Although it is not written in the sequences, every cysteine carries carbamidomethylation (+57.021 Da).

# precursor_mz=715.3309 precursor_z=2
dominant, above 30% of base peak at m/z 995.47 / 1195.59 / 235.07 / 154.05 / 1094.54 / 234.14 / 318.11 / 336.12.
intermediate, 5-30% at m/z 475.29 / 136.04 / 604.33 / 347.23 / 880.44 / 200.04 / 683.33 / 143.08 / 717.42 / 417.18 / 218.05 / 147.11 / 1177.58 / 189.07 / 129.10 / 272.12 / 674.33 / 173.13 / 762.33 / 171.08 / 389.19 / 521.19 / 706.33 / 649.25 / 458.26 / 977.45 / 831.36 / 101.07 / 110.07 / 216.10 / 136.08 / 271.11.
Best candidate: SM[Oxidation]TVDM[Dioxidation]LEQLSK
Assignment confidence: 0.90
Molecular formula: C57H100N14O24S2
Calculated monoisotopic mass: 1428.6476 Da
Mass error: -0.3 ppm
Share of listed intensity explained: 75%
Cleavages seen: 10 of 11
Observed mass: 1428.647 Da
Assignments: y8 (995.47); y10 (1195.59); b2 (235.07); y9 (1094.54); y2 (234.14); b3-18 (318.11); b3 (336.12); y4 (475.29); y5 (604.33); y3 (347.23); y7 (880.44); p-64(2+) (683.33); y6 (717.42); b4-18 (417.18); y1 (147.11); y10-18 (1177.58); y1-18 (129.10); b3-64 (272.12); b7-64 (762.33); b2-64 (171.08); int DM[Dioxidation]LE (521.19); p-18(2+) (706.33); b6-64 (649.25); y4-17 (458.26); immonium Q (101.07)

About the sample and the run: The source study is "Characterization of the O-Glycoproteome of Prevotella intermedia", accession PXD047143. Sample origin: Prevotella intermedia ATCC 25611 = DSM 20706. Sample details: strain: ATCC 25611. Digested with trypsin. Instrument and fragmentation method: Orbitrap Fusion Lumos, HCD.